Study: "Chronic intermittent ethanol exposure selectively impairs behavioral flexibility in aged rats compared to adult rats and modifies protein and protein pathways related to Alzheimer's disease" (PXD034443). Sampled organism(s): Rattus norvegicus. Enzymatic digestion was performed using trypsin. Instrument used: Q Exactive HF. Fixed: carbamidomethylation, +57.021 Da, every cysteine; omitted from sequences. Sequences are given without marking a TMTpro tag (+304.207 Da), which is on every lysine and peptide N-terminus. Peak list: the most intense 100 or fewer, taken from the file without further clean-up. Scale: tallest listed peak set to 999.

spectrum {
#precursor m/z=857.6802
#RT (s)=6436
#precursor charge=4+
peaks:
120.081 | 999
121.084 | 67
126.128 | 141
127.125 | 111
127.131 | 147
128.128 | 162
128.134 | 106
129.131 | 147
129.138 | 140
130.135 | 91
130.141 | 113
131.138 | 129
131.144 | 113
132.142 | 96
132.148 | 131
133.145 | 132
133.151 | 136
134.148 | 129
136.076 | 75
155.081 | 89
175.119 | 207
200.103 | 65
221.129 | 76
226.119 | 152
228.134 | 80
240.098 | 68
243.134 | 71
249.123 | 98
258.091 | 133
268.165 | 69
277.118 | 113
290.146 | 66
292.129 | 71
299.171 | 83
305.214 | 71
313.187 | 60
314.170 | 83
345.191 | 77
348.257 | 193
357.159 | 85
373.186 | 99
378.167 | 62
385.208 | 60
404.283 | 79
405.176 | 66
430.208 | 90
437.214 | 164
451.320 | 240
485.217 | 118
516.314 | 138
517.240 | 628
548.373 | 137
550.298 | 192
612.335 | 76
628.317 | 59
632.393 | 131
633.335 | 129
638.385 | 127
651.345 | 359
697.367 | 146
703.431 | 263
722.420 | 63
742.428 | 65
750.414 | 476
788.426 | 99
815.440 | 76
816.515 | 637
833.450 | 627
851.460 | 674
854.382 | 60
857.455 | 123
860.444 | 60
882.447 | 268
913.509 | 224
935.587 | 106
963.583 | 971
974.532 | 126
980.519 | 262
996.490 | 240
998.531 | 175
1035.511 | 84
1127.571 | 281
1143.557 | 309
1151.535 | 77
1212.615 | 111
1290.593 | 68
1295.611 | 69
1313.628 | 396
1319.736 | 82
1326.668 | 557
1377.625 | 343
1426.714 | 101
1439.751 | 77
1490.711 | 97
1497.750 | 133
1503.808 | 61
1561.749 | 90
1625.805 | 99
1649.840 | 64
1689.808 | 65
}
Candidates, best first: {"GMGTVTFEQAIEAVQAISM(+15.99)FNGQFLFDR": "99%"}
Modified residues: oxidation on M19
Molecular formula: C147[13C]7H236N36[15N]2O46S2
Observed mass: 3426.692 Da
Stretches of unproven order: G1-G3, Q9-A10, E12-V14, G22-Q23, F24-L25
Peak identities: imm F (120.081) | b6+ (851.460) | b6-H2O+ (833.450) | b10+ (1326.668) | b5+ (750.414) | y11-CH4SO+ (1313.628) | b4+ (651.345) | y11+ (1377.625) | y9+ (1143.557) | b8+ (1127.571) | y7+ (882.447) | b7-H2O+ (980.519) | y8+ (996.490) | y1+ (175.119) | b3+ (550.298) | b7+ (998.531) | y3+ (437.214) | tag reporter (128.128) | tag reporter (127.131) | tag reporter (129.131) | y5+ (697.367) | tag reporter (126.128) | tag reporter (129.138) | tag reporter (133.151) | y13-CH4SO+ (1497.750) | tag reporter (133.145) | tag reporter (132.148) | tag reporter (131.138) | tag reporter (134.148) | b4-H2O+ (633.335) | tag reporter (131.144) | internal-FE (277.118) | tag reporter (130.141) | tag reporter (127.125) | tag reporter (128.134) | y12-CH4SO+ (1426.714) | y14-CH4SO+ (1625.805) | internal-TF (249.123) | y12+ (1490.711) | tag reporter (132.142) | tag reporter (130.135) | y13+ (1561.749) | internal-AVQ (299.171) | internal-AIE (314.170) | internal-VQ (228.134) | b11+ (1439.751) | internal-TF-CO (221.129) | whole tag (305.214) | internal-IE (243.134) | y10+ (1290.593) | imm F 13C (121.084) | internal-FEQ (405.176) | y2+ (290.146) | y14+ (1689.808) | internal-QA (200.103) | a5+ (722.420) | internal-TFE (378.167) | internal-AIEA (385.208) | internal-QAI (313.187)